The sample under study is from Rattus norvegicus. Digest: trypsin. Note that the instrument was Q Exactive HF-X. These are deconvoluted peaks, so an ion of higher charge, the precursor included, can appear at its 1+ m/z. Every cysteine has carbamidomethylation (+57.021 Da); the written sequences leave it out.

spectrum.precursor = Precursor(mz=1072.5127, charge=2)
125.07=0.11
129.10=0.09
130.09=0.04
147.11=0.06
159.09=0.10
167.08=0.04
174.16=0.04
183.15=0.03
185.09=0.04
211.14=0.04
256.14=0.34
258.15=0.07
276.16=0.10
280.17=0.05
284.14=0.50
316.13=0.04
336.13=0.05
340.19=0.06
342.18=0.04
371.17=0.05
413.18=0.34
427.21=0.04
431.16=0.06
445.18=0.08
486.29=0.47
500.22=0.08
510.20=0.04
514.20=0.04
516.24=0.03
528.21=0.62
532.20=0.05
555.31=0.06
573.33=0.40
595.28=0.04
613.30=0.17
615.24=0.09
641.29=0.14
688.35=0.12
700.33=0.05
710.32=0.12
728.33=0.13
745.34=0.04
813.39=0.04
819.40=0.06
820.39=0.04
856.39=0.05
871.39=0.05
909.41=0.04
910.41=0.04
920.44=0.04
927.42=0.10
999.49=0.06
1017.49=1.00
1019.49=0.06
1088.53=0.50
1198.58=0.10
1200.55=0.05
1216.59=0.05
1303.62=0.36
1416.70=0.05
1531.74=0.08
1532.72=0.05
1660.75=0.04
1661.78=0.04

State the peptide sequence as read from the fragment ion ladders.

Precursor neutral mass is 2143.011 Da (m/z 1072.5127, charge state 2+).

With water plus a proton (19.018) as the starting point, the y ladder from the C-terminus reads:
y1 147.11: +128.09 = K
y2 276.16: +129.05 = E
y4 486.29: +210.13 = possibly L/I + P
y5 573.33: +87.04 = S
y6 688.35: +115.02 = D
y7 819.40: +131.05 = M
y8 920.44: +101.04 = T
y9 1017.49: +97.05 = P
y10 1088.53: +71.04 = A
y11 1216.59: +128.06 = Q
y12 1303.62: +87.03 = S
y13 1416.70: +113.08 = L/I
y14 1531.74: +115.04 = D
What remains between the final y ion and the whole peptide (MH+)? 612.28 = a gap, not read here

For the b series, read from the N-terminus and start from a proton (1.007):
b 613.30: +612.29 = a gap, not read here
b 728.33: +115.03 = D

So far the sequence reads {612.29}DLSQAPTMDS{210.13}EK, with masses in place of the unread parts. L = Leu or Ile.

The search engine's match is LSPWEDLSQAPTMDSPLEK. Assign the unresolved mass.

612.29 = LSPWE (calculated 612.291)
210.13 = PL (calculated 210.137)
Its calculated mass is 2143.014 Da, and the precursor gives 2143.011.

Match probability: 99%
Peak assignments: y1-H2O (129.10), y1-NH3 (130.09), y1 (147.11), imm W (159.09), SP-H2O internal (167.08), PL-CO internal (183.15), SP internal (185.09), PL internal (211.14), PW-CO internal (256.14), y2-H2O (258.15), y2 (276.16), b3-H2O (280.17), PW internal (284.14), WE internal (316.13), PLE internal (340.19), PWE internal (413.18), WED internal (431.16), PTMD internal (445.18), y4 (486.29), SPWE internal (500.22), PWED internal (528.21), y5-H2O (555.31), y5 (573.33), b5 (613.30), PWEDL internal (641.29), y6 (688.35), a6 (700.33), b6-H2O (710.32), b6 (728.33), y7 (819.40), y8 (920.44), y9-H2O (999.49), y9 (1017.49), y10 (1088.53), y11-H2O (1198.58), y11 (1216.59), y12 (1303.62), y13 (1416.70), y14 (1531.74)